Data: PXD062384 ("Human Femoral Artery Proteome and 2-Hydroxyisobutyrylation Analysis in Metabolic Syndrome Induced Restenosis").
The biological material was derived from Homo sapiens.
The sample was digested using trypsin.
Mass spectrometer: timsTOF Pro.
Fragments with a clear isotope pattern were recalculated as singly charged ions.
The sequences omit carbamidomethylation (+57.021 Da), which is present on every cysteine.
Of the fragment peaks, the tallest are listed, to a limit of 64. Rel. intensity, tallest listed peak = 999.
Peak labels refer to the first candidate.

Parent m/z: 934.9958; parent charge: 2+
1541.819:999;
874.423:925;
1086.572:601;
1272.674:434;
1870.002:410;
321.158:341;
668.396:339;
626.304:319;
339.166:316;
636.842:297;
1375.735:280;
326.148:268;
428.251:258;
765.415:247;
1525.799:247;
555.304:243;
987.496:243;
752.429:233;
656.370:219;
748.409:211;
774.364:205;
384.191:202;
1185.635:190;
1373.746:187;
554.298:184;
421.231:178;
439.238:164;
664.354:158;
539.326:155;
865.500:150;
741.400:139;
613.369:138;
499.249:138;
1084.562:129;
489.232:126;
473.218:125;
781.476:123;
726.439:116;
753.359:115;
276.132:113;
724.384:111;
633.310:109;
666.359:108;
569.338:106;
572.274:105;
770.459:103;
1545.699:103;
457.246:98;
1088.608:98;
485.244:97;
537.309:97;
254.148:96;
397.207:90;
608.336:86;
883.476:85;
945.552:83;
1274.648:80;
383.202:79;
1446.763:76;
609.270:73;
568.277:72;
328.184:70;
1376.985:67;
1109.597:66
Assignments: [(328.184, "b3"), (397.207, "int DLPA"), (485.244, "y8-H2O^2"), (489.232, "y4"), (609.270, "y5-NH3"), (626.304, "y5"), (636.842, "y11^2"), (666.359, "b7-H2O"), (765.415, "b8-H2O"), (874.423, "y7"), (987.496, "y8"), (1086.572, "y9"), (1185.635, "y10"), (1272.674, "y11"), (1541.819, "y14")]
Possible peptides:
* VDLPATSVVITFHNEAR	confident
Mods: none; Chemical formula: C83H133N23O26; Monoisotopic mass: 1867.9792 Da; Mass error: -1.2 ppm; Intensity explained: 38%; Bond coverage: 8 of 16; Organism: Homo sapiens; Precursor neutral mass: 1867.977 Da; Residues the ladder does not order: V1-L3, P4-T6, T11-F12, N14-R17